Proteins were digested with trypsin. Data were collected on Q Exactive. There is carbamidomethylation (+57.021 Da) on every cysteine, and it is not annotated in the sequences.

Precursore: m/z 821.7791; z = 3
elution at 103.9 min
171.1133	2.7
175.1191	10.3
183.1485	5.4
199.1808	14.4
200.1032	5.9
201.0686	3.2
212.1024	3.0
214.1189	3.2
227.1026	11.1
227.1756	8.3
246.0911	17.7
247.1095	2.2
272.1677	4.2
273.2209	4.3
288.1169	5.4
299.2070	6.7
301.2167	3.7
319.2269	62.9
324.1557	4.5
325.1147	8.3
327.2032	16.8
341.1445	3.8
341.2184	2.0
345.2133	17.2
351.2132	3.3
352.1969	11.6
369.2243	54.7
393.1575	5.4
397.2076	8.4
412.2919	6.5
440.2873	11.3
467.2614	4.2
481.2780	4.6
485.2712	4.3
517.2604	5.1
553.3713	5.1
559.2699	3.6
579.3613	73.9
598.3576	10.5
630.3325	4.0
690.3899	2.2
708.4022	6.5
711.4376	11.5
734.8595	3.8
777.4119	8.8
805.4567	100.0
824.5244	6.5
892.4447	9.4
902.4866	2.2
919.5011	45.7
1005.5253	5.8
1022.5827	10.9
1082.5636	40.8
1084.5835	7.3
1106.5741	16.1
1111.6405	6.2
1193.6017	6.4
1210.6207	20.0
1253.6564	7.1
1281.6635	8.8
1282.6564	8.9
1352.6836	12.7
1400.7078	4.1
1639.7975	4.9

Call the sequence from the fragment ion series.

Precursor m/z 821.7791, charge 3+, neutral mass 2462.315 Da.

y series, C-terminal residue first, counted from water plus a proton (19.018):
y1 175.1191: +156.1013 = R
y3 369.2243: +194.1052 = tentatively P + P
y5 579.3613: +210.1370 = a gap that fits L/I + P (order open)
y6 708.4022: +129.0409 = E
y7 805.4567: +97.0545 = P
y8 919.5011: +114.0444 = N
y9 1082.5636: +163.0625 = Y
y10 1210.6207: +128.0571 = Q
y11 1281.6635: +71.0428 = A
y 1639.7975: +358.1340 = a gap of unknown composition
From the last y ion to the whole peptide (MH+): 823.53 = a gap of unknown composition

The b ions, taken from the N-terminus, build up from a proton (1.007):
b2 227.1756: +226.1683 = tentatively L/I + L/I
b 341.2184: +114.0428 = tentatively N, or G + G
b 440.2873: +99.0689 = V
b 553.3713: +113.0840 = L/I
b 711.4376: +158.0663 = a gap that fits A + S, or G + T (order open)
b 824.5244: +113.0868 = L/I
b 1111.6405: +287.1161 = a gap that fits T + W (order open)

Given the precursor mass, the b ion at 1111.6405 and the y ion at 1281.6635 break bonds that are 71.03 apart: A

Result: [226.1683][114.0428]VL[158.0663]L[287.1161]AAQYNPE[210.1370][194.1052]R, incomplete where a mass is shown. L = Leu or Ile.

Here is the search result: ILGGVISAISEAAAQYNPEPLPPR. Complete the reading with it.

226.1683 = IL (calculated 226.168)
114.0428 = GG (calculated 114.043)
158.0663 = SA (calculated 158.069)
287.1161 = SEA (calculated 287.112)
210.1370 = PL (calculated 210.137)
194.1052 = PP (calculated 194.106)
Calculated mass 2462.317 Da; observed 2462.315 Da.

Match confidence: 0.99
Assigned peaks: LG internal at 171.1133; y1 at 175.1191; a2 at 199.1808; AQ internal at 200.1032; NP internal at 212.1024; GGV internal at 214.1189; PE internal at 227.1026; b2 at 227.1756; SEA internal at 288.1169; PEP internal at 324.1557; LGGV internal at 327.2032; NPE internal at 341.1445; b4 at 341.2184; y3-H2O at 351.2132; y3-NH3 at 352.1969; y3 at 369.2243; a5 at 412.2919; b5 at 440.2873; b6 at 553.3713; y5 at 579.3613; y6-H2O at 690.3899; y6 at 708.4022; b8 at 711.4376; y7 at 805.4567; b9 at 824.5244; y8 at 919.5011; b11-H2O at 1022.5827; y9 at 1082.5636; b12 at 1111.6405; y10-NH3 at 1193.6017; y10 at 1210.6207; y11 at 1281.6635; y11 isotope at 1282.6564; y15 at 1639.7975